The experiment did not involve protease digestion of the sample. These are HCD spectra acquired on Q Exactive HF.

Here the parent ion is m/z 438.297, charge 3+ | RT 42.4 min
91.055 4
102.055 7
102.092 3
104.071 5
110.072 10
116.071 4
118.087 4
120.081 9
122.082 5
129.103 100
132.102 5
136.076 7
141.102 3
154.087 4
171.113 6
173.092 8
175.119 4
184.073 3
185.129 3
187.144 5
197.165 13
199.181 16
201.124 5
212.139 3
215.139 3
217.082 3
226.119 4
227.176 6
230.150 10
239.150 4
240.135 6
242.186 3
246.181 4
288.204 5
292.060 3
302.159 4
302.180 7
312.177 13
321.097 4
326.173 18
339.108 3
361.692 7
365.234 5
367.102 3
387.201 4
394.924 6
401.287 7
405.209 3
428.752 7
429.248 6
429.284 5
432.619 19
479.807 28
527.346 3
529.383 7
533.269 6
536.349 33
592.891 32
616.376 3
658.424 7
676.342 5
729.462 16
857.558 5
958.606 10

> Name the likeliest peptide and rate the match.
KLITKAEKIRL (prob. 99%)

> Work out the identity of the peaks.
  102.055 E immonium
  132.102 y1
  242.186 b2
  288.204 y2
  365.234 y6++
  401.287 y3
  429.284 y7++
  432.619 precursor-NH3+++
  479.807 y8++
  527.346 y9-H2O++
  529.383 y4
  536.349 y9++
  592.891 y10++
  658.424 y5
  729.462 y6
  857.558 y7
  958.606 y8

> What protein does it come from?
La-related protein 7 (LARP7, Q4G0J3), residues 556 to 566.

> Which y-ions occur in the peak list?
y1, y2, y3, y4, y5, y6, y7, y8, y9 and y10.

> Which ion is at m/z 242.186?
m/z 242.186 is labelled b2, which refers to the first 2 residues (KL), charge 1+.

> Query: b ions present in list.
b2.